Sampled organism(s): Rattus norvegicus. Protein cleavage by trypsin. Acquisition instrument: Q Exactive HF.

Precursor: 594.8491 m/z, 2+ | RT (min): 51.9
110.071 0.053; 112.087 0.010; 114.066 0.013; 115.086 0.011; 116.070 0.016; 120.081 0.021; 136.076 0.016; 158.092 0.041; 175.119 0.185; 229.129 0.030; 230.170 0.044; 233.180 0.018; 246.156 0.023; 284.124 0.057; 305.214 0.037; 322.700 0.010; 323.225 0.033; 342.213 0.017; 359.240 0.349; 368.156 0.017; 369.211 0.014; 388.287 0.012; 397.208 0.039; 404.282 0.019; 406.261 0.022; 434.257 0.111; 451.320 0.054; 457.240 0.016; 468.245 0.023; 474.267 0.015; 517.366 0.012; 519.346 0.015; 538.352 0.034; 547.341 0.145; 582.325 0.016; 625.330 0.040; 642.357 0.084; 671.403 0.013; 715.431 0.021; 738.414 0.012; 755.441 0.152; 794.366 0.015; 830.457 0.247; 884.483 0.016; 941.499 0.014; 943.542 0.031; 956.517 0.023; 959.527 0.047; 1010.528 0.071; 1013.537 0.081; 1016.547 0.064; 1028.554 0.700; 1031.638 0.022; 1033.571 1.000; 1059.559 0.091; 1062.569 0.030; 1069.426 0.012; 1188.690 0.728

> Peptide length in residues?
Its length is 8 residues.

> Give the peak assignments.
175.12 → y_1 +R
246.16 → y_2 +A
359.24 → y_3 +L
474.27 → y_4 +D
642.36 → y_6 +PA
755.44 → y_7 +L
434.26 → b_1 +(tmtpro)-E
547.34 → b_2 +L
715.43 → b_4 +PA
830.46 → b_5 +D
943.54 → b_6 +L
158.09 → y_1-NH3
229.13 → y_2-NH3
342.21 → y_3-NH3
457.24 → y_4-NH3
625.33 → y_6-NH3
738.41 → y_7-NH3
406.26 → a_1
519.35 → a_2
1188.69 → p
284.12 → int PAD
397.21 → int LPAD
468.25 → int PADLA
112.09 → Imm-R-NH3
305.21 → whole tag

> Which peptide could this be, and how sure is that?
(tmtpro)-ELPADLAR - 99%

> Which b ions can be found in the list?
b1, b2, b4, b5 and b6.

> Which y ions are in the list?
y1, y2, y3, y4, y6 and y7.

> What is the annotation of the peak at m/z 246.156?
It is y_2 at m/z 246.156: the last 2 residues (AR), charge 1+.